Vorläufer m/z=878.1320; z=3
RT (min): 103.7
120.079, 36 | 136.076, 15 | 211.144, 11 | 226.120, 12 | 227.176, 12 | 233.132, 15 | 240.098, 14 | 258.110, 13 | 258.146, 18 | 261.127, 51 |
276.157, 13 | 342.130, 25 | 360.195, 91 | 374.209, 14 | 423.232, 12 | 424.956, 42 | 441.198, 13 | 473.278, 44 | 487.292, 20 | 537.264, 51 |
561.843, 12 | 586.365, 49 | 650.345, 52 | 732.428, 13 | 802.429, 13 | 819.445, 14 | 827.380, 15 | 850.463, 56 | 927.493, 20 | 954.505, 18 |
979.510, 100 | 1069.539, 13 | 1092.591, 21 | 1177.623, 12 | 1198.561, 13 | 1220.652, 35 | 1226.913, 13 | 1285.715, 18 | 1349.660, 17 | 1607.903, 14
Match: M(ox)LVLLPDEVSGLEQLESIINFEK
Estimated confidence: high
Modified residues: oxidation on M1
Chemical formula: C118H194N26O39S
Calculated mass: 2631.3717 Da
Precursor error: +0.9 ppm
Share of listed intensity explained: 72%
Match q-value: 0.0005
Measured neutral mass: 2631.374 Da
Cleavage: one end was not made by the enzyme
Residues whose order the peaks leave open: M1-L2, P6-E8, V9-E13, S17-I18, N20-F21, E22-K23
Peaks accounted for: immonium F 120.08 | internal LP 211.14 | internal LL 227.18 | a(2) 233.13 | internal EQ-H2O 240.10 | internal EQ 258.11 | y(2)-H2O 258.15 | b(2) 261.13 | y(2) 276.16 | internal PDE 342.13 | b(3) 360.20 | internal PDEV 441.20 | b(4) 473.28 | y(4) 537.26 | b(5) 586.37 | y(5) 650.35 | y(7) 850.46 | b(8) 927.49 | y(8) 979.51 | y(9) 1092.59 | y(21)-H2O++ 1177.62 | y(10) 1220.65

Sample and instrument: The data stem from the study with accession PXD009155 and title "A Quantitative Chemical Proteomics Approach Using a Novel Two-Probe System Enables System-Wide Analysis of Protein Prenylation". The study covers Homo sapiens and Mus musculus. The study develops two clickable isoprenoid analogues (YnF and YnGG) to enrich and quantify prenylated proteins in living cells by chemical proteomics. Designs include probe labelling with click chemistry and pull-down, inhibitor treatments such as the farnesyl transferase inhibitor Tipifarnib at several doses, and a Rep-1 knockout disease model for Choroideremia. The enzyme used for digestion was trypsin. MS/MS acquired on Q Exactive.